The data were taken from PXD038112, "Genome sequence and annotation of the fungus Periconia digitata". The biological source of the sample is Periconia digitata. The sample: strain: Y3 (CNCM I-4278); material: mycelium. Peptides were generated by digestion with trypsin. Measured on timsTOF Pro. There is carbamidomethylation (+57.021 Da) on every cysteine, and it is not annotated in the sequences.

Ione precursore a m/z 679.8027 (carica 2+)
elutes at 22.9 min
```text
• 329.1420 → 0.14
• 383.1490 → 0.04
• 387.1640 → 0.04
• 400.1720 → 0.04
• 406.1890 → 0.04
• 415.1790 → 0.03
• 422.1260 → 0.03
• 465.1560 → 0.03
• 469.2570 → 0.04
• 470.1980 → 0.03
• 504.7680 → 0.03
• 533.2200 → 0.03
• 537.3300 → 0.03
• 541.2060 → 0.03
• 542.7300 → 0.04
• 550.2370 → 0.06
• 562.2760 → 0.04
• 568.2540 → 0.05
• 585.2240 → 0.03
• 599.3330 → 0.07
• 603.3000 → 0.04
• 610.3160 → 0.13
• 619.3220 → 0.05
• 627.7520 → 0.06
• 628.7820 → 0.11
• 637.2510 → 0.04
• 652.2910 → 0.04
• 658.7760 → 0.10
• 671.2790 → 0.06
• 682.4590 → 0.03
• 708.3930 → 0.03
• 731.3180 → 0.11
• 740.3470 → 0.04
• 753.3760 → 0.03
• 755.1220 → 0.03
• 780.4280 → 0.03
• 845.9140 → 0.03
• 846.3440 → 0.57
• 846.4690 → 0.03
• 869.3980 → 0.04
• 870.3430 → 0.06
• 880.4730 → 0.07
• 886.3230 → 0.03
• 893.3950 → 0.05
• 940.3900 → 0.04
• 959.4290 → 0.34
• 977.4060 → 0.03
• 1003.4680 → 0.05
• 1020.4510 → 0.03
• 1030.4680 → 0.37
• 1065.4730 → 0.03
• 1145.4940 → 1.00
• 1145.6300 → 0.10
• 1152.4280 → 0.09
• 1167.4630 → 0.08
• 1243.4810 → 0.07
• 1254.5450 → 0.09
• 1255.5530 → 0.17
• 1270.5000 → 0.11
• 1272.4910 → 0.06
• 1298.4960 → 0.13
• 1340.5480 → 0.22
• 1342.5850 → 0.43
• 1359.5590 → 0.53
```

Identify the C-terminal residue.
The residue is lysine (K).

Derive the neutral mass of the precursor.
1357.591 Da, where the mass equals 2 times (m/z − 1.00728).

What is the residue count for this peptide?
Length: 11 residues.

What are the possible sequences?
1) NVDAIDYYEEK 99%

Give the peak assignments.
1145.4940: y9 | 846.3440: y6 | 1030.4680: y8 | 959.4290: y7 | 329.1420: b3 | 731.3180: y5 | 568.2540: y4 | 383.1490: b4-NH3 | 415.1790: int. DAID

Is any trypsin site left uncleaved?
None were missed.

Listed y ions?
y4, y5, y6, y7, y8 and y9.

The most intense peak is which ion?
m/z 1145.4940 is due to y9, that is, the last 9 residues (DAIDYYEEK), charge 1+.